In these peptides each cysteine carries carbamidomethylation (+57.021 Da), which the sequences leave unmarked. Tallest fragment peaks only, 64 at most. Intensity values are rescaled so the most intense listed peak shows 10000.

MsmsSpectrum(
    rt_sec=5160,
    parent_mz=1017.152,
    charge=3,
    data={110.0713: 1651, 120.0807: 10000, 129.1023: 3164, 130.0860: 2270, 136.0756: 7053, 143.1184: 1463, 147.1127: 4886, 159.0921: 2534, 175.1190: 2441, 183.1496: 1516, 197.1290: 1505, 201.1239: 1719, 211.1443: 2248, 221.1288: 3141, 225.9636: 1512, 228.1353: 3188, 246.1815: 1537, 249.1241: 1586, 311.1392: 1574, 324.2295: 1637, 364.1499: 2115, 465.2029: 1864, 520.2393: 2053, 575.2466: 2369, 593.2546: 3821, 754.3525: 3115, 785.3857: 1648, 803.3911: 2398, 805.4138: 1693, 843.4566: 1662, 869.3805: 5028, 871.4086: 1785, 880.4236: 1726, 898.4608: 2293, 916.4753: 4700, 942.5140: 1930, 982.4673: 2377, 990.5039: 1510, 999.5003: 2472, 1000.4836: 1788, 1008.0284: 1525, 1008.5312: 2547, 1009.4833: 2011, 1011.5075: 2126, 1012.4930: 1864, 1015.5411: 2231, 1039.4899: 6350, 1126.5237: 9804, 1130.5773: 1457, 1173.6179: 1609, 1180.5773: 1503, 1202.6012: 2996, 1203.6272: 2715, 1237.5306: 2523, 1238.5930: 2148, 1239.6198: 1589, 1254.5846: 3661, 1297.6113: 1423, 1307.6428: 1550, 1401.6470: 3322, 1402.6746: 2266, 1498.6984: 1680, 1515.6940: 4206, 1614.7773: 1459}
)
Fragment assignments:
120.0807,immonium F
129.1023,y1-H2O
130.0860,y1-NH3
136.0756,immonium Y
147.1127,y1
183.1496,internal PL-CO
211.1443,internal PL
221.1288,a2
228.1353,internal VQ
246.1815,y2
249.1241,b2
324.2295,internal PLI
364.1499,b3
465.2029,b4
520.2393,y10++
575.2466,b5-H2O
593.2546,b5
754.3525,y7
785.3857,b7-H2O
803.3911,b7
869.3805,y8
898.4608,b8-H2O
916.4753,b8
982.4673,y9
1015.5411,b9
1039.4899,y10
1126.5237,y11
1180.5773,y21++
1237.5306,y12-NH3
1254.5846,y12
1401.6470,y13
1515.6940,y14
1614.7773,y15
Best hit: TFDTQPLIVQYEVNFQSGIDCGGAYVK (probable, 90%)
Elemental formula: C137H205N33O44S | Explained intensity: 66% | Cleavages seen: 19 of 26 | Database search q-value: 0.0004 | Neutral mass: 3048.434 Da | Stretches of unproven order: T1-F2, Q10-E12, C21-Y25

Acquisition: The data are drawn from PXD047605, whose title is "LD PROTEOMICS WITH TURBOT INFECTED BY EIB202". The sample was taken from Scophthalmus maximus. Turbot were injected intraperitoneally with PBS, live Edwardsiella piscicida EIB202, or inactivated EIB202 to test how immune stimulation changes the liver lipid droplet proteome. Liver lipid droplets were isolated 48 hours after injection and analysed by label-free quantitative proteomics. Sample conditions: material: liver lipid droplets; time: 48 hours post-injection; treatment: PBS injection (control). Cleavage enzyme: trypsin. Peptides were fragmented with HCD and the spectra were recorded on Q Exactive HF.